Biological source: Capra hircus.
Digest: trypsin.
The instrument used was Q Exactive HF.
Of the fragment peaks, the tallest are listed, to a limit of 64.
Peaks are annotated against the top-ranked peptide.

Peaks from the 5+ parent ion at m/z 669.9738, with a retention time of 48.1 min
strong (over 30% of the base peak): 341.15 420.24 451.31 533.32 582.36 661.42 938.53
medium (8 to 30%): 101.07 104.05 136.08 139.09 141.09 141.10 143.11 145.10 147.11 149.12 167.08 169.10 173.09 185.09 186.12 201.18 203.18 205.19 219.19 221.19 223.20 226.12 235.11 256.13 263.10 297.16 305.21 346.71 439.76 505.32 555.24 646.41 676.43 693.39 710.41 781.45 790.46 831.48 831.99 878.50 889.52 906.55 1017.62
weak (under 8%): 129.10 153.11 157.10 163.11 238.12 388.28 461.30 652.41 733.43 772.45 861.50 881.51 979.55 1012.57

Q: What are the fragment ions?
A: 451.31 -> y1; 582.36 -> y2; 710.41 -> y3; 781.45 -> y4; 878.50 -> y5; 439.76 -> y5^2+; 979.55 -> y6; 420.24 -> b1; 533.32 -> b2; 646.41 -> b3; 733.43 -> b4; 790.46 -> b5; 889.52 -> b6; 661.42 -> b7^2+; 831.48 -> b10^2+; 938.53 -> b12^2+; 693.39 -> y3-NH3; 772.45 -> b5-H2O; 652.41 -> b7-H2O^2+; 505.32 -> a2; 129.10 -> GV-CO internal; 157.10 -> GV internal; 169.10 -> PA internal; 173.09 -> AT internal; 226.12 -> PQ internal; 235.11 -> DF-CO internal; 263.10 -> DF internal; 297.16 -> PAQ internal; 341.15 -> PQD internal; 555.24 -> PQDVD internal; 676.43 -> SGVK[iTRAQ8plex] internal; 101.07 -> imm(Q); 104.05 -> imm(M); 305.21 -> cleaved tag; 831.99 -> b10^2+ M+1

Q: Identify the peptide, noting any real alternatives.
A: [iTRAQ8plex]-DLLSGVK[iTRAQ8plex]PQDVDFATTATPAQMK[iTRAQ8plex] (very high)

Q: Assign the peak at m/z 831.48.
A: Assignment for m/z 831.48: b10^2+, i.e. the first 10 residues (DLLSGVKPQD), charge 2+.

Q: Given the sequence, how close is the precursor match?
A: Calculated m/z: 669.9756; error: -2.7 ppm.

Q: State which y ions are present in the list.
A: y1, y2, y3, y4, y5 and y6.